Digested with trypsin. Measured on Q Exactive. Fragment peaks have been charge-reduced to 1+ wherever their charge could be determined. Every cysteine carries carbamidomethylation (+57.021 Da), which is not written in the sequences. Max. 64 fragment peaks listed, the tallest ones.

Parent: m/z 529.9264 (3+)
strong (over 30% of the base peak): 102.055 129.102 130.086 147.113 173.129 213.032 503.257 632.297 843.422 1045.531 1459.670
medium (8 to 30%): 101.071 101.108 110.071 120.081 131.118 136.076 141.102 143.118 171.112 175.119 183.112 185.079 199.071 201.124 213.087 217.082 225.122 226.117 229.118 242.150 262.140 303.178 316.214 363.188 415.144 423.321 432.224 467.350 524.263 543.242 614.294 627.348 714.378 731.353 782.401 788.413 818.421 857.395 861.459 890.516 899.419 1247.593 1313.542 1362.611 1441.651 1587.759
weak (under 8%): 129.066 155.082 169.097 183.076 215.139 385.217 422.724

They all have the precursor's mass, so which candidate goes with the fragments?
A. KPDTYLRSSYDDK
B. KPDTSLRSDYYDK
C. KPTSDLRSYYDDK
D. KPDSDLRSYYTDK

Answer D: KPDSDLRSYYTDK.

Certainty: near certain, 99%
Annotated peaks: {"y1": 147.113, "y2": 262.140, "y3": 363.188, "y8": 1045.531, "y10": 1247.593, "y11": 1362.611, "y12": 1459.670, "b5": 543.242, "b12": 1441.651, "y1-18": 129.102, "y1-17": 130.086, "a1": 101.108, "prec": 1587.759, "int DLR": 385.217, "int PDSD": 415.144, "immonium Y": 136.076}